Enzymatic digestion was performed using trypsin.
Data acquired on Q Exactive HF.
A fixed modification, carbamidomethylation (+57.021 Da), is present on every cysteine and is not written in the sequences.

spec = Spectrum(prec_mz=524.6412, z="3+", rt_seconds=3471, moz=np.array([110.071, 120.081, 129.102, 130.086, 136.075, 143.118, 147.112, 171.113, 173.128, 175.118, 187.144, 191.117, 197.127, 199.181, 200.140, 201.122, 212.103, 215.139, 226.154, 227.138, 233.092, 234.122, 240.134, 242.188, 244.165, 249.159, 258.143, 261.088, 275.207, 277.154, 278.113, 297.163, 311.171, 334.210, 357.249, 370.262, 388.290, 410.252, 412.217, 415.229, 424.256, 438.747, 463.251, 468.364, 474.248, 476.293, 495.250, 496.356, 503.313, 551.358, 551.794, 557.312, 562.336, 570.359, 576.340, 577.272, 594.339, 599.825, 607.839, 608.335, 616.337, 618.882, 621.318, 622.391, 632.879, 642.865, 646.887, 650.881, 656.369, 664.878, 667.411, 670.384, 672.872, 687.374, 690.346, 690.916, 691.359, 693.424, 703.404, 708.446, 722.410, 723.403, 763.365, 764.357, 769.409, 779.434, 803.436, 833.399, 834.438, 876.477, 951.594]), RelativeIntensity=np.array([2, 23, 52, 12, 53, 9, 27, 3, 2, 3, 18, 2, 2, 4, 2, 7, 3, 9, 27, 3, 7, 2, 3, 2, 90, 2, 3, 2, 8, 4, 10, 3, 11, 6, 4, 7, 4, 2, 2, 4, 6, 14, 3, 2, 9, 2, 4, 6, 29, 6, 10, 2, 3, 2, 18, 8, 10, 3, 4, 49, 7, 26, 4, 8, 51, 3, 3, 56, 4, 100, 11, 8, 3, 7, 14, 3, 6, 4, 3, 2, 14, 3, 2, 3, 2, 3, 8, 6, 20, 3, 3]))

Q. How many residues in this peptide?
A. 13 residues in total.

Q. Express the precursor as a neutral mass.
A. By the relation M = (m/z − 1.00728) × 3, M is 1570.902 Da.

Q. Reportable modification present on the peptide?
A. Yes. Modification list: oxidation on M3.

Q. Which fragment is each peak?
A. {"147.112": "y1", "244.165": "y2", "357.249": "y3", "370.262": "y6^2", "951.594": "y8", "474.248": "b4", "621.318": "b5", "833.399": "b7", "495.250": "b8^2", "551.794": "b9^2", "608.335": "b10^2", "664.878": "b11^2", "129.102": "y1-H2O", "130.086": "y1-NH3", "226.154": "y2-H2O", "227.138": "y2-NH3", "410.252": "b4-CH4SO", "599.825": "b10-NH3^2", "656.369": "b11-NH3^2", "496.356": "int. RLLL", "120.081": "immonium F"}

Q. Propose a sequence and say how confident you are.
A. RLM(ox)GFPDRLLLPK (high, 99%)
Likely interfering peptide: QRYELLTPNVIPK, charge 3, m/z 524.30; its peaks: y5 570.359, b4 577.272, y6 667.411, b6 803.436